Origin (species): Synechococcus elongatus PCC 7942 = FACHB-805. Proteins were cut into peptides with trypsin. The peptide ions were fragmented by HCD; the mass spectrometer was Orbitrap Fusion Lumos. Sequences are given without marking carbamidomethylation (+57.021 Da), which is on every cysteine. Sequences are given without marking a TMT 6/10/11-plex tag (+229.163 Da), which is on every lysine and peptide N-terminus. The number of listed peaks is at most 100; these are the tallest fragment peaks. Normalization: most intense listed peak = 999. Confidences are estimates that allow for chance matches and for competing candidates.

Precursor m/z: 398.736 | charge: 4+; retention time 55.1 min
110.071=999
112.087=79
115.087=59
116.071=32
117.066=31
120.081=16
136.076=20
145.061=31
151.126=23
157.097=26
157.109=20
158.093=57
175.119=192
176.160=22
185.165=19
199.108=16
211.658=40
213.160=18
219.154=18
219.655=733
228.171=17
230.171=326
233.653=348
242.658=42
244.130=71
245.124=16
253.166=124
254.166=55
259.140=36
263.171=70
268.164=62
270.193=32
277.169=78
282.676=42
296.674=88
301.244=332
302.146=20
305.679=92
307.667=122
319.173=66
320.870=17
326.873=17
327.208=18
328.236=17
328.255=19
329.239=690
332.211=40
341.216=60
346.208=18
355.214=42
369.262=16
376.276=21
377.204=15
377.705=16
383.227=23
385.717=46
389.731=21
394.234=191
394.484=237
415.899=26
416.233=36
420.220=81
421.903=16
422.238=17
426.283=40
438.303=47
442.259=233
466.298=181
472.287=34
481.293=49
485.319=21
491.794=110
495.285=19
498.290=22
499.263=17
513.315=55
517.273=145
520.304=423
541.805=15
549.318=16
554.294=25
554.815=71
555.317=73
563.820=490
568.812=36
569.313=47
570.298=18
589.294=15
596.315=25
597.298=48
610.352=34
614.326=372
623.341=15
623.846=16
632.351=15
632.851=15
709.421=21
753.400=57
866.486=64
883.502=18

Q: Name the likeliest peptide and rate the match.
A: VHSGVLRPPTGSR
Confidence: 0.99

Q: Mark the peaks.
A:
175.119: y1
319.173: y3
420.220: y4
517.273: y5
259.140: y5++
614.326: y6
307.667: y6++
385.717: y7++
442.259: y8++
491.794: y9++
520.304: y10++
563.820: y11++
632.351: y12++
421.903: y12+++
329.239: b1
466.298: b2
233.653: b2++
277.169: b3++
610.352: b4
305.679: b4++
709.421: b5
355.214: b5++
326.873: b7+++
157.109: y1-H2O
158.093: y1-NH3
245.124: y2-NH3
302.146: y3-NH3
499.263: y5-H2O
596.315: y6-H2O
597.298: y6-NH3
753.400: y7-NH3
377.204: y7-NH3++
866.486: y8-NH3
554.815: y11-H2O++
623.341: y12-H2O++
268.164: b3-H2O++
296.674: b4-H2O++
346.208: b5-H2O++
481.293: b7-NH3++
301.244: a1
438.303: a2
394.234: prec-H2O++++
394.484: prec-NH3++++
117.066: internal-SG-CO
145.061: internal-SG
157.097: internal-GV
185.165: internal-VL-CO
199.108: internal-PT
213.160: internal-VL
244.130: internal-SGV
254.166: internal-RP
270.193: internal-LR
369.262: internal-VLR
426.283: internal-GVLR
110.071: immonium H
112.087: immonium R-NH3
230.171: whole tag
327.208: b7+++ iso1
422.238: y12+++ iso1
555.317: y11-H2O++ iso1
623.846: y12-H2O++ iso1
632.851: y12++ iso1